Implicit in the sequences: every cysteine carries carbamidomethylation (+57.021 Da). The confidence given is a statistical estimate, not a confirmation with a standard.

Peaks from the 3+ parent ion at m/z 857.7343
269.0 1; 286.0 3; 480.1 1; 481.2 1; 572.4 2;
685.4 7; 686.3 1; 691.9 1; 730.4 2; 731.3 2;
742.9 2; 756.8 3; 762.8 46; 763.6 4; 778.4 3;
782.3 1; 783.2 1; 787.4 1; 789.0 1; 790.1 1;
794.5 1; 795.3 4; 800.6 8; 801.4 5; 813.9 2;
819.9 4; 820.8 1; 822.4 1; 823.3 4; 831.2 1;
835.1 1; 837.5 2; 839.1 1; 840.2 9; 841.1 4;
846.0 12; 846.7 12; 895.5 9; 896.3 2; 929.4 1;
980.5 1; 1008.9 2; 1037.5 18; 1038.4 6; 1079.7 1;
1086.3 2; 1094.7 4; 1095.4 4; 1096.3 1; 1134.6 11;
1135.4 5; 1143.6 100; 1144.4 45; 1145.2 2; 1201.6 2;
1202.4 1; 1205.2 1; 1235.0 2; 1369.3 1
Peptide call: NGNPN[Deamidated]GGGLPHWPEYDQKEGYLK 70%; alternatively N[Deamidated]GNPNGGGLPHWPEYDQKEGYLK 20%
The site of the modification is ambiguous.
From protein: Carboxylesterase 1D (Ces1d, Q8VCT4)
Measured neutral mass: 2570.181 Da
Assigned peaks, taking the likeliest candidate:
  286.0 b3+
  572.4 y9++
  685.4 y11++
  730.4 y19+++
  762.8 y20+++
  778.4 y12++
  800.6 y21+++
  819.9 y22+++
  846.7 y13++
  895.5 y14++
  1008.9 y17++
  1037.5 y18++ or b19-H2O++
  1095.4 y19++
  1134.6 y20-H2O++
  1143.6 y9+
  1144.4 y9+ isotope

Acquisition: Species of origin: Mus musculus. Experimental condition: strain: CD-1; material: seminal vesicle; health: orchidectomized; treatment: vehicle (corn oil); time: 5 days daily injection, 24 h after last dose. Proteins were digested with trypsin. Tandem mass spectra were obtained on LTQ Orbitrap Velos. Fragments were measured at unit resolution, so match them within 0.5 m/z.